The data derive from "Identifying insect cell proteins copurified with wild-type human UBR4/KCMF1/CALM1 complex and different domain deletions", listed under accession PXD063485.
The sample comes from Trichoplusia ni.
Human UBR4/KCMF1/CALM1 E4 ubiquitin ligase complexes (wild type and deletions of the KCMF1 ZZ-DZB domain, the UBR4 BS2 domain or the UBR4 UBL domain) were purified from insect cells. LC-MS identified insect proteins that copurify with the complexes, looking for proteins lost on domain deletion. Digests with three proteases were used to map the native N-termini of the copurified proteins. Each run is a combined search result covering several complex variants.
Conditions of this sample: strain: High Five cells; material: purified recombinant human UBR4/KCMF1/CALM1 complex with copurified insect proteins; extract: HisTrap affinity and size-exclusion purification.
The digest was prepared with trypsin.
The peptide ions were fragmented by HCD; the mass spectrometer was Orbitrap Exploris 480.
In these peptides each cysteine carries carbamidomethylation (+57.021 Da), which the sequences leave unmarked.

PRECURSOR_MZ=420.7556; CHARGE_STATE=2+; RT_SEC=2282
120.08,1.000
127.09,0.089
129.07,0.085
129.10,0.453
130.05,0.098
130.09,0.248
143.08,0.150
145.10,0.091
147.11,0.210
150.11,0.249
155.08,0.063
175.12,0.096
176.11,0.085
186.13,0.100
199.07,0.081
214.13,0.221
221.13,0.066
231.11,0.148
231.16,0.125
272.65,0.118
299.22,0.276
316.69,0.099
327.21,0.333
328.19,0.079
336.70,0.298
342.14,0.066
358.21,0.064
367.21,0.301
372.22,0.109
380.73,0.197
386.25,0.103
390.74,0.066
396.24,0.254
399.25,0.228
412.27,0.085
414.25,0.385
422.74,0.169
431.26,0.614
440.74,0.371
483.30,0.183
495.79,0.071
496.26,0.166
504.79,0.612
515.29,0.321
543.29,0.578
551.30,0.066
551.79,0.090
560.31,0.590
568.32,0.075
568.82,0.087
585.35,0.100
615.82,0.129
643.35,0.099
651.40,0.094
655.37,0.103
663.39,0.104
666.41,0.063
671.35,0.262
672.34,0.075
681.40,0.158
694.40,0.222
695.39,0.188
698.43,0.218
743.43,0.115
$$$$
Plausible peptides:
1. (carb)-VLRAPNK: 0.35
Matched peaks: 147.11: y1 +K | 358.21: y3 +PN | 585.35: y5 +RA | 698.43: y6 +L | 143.08: b1 +(carb)-V | 483.30: b4 +LRA | 694.40: b6 +PN | 129.10: y1-H2O | 130.09: y1-NH3 | 568.32: y5-NH3 | 681.40: y6-NH3 | 666.41: a6